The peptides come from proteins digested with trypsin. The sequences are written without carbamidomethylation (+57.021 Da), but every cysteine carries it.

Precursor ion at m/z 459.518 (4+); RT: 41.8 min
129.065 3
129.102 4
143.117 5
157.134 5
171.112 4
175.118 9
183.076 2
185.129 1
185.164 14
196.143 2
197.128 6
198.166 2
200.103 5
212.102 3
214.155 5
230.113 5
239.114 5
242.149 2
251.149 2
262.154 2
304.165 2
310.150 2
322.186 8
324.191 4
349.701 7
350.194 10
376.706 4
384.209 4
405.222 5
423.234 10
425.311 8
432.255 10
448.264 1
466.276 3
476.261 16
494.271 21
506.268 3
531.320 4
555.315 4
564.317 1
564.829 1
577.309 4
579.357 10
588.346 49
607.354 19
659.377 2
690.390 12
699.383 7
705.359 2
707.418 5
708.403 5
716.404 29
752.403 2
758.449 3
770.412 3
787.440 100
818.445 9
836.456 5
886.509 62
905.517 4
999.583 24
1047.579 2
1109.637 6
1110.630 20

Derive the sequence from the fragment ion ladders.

With a charge of 4+, the precursor at m/z 459.518 amounts to 1834.043 Da as a neutral molecule.

y series, C-terminal residue first, counted from water plus a proton (19.018):
y1 175.118: +156.100 = R
y2 304.165: +129.047 = E
y3 432.255: +128.090 = K
y4 531.320: +99.065 = V
y5 588.346: +57.026 = G
y6 716.404: +128.058 = Q
y7 787.440: +71.036 = A
y8 886.509: +99.069 = V
y9 999.583: +113.074 = L/I
Step from the last y ion to MH+: 835.47 = residues left unassigned

b ions read from the N-terminal end; the starting point is a proton (1.007):
b2 185.129: +184.122 = a gap consistent with A + L/I
b3 322.186: +137.057 = H
b4 423.234: +101.048 = T
b5 494.271: +71.037 = A
b6 607.354: +113.083 = L/I
b7 708.403: +101.049 = T
b8 836.456: +128.053 = Q

The steps fix <184.122>HTALTQLVAQGVKER, where a mass stands for residues that they leave open. L = Leu or Ile.

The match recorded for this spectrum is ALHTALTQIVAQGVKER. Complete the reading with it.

The gap of 184.122 is AL, calculated 184.121.
Calculated mass 1834.042 Da; observed 1834.043 Da.

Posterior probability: 0.99
Labelled peaks: 787.440: y7, 886.509: y8, 588.346: y5, 716.404: y6, 999.583: y9, 494.271: b5, 1110.630: y10-NH3, 607.354: b6, 476.261: b5-H2O, 690.390: b7-H2O, 423.234: b4, 350.194: y6-NH3(2+), 432.255: y3, 579.357: a6, 818.445: b8-H2O, 175.118: y1, 322.186: b3, 349.701: y6-H2O(2+), 699.383: y6-NH3, 1109.637: y10-H2O, 836.456: b8, 230.113: int(TQ), 239.114: int(HT), 405.222: b4-H2O, 157.134: a2, 200.103: int(AQ), 214.155: int(QI-CO), 143.117: int(VA-CO), 708.403: b7, 171.112: int(VA), 531.320: y4, 466.276: b9-H2O(2+), 770.412: y7-NH3, 212.102: int(TQ-H2O), 310.150: int(HTA), 242.149: int(QI), 304.165: y2, 251.149: int(LH), 185.129: b2